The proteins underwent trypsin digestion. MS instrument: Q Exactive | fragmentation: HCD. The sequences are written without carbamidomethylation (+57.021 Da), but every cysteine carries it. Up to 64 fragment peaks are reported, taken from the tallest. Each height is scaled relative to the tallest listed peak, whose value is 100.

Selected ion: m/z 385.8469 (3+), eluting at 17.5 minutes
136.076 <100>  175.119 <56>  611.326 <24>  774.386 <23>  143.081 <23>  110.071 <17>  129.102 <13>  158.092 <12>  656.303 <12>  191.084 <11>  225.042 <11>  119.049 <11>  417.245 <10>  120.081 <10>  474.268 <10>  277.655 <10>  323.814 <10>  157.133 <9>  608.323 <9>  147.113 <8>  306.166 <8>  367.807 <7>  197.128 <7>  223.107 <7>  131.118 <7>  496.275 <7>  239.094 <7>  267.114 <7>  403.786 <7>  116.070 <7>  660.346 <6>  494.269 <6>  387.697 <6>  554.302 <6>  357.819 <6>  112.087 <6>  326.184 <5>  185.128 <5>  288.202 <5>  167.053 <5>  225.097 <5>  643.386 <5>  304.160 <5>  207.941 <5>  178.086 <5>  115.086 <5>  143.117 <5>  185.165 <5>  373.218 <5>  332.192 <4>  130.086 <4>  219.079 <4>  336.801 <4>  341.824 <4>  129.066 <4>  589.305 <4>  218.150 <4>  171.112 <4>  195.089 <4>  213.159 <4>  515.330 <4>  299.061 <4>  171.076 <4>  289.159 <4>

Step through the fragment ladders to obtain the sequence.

Precursor at m/z 385.8469 and 3+, hence neutral mass 1154.519 Da.

From the C-terminus, the y series, with water plus one proton (19.018) as its origin:
y1 175.119: +156.101 = R
y2 304.160: +129.041 = E
y3 417.245: +113.085 = L/I
y4 554.302: +137.057 = H
y5 611.326: +57.024 = G
y6 774.386: +163.060 = Y
From the final y ion to the whole peptide (MH+): 381.14 = a stretch that the mass alone does not identify

Putting the steps together: <gap 381.14>YGHLER. This is not a full sequence. Leu and Ile weigh the same, so both are written L.

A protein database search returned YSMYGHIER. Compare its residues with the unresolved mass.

Gap 381.14 -> YSM (381.136)
Total: 1154.518 Da calculated, 1154.519 Da from the precursor.

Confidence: 0.99
Marked peaks: 175.119 -> y1 +R | 304.160 -> y2 +E | 417.245 -> y3 +I | 554.302 -> y4 +H | 277.655 -> y4 2+ | 611.326 -> y5 +G | 306.166 -> y5 2+ | 774.386 -> y6 +Y | 387.697 -> y6 2+ | 158.092 -> y1-NH3 | 223.107 -> a2 | 191.084 -> int(SM-CO) | 195.089 -> int(GH) | 219.079 -> int(SM) | 110.071 -> immonium H | 112.087 -> immonium R-NH3 | 136.076 -> immonium Y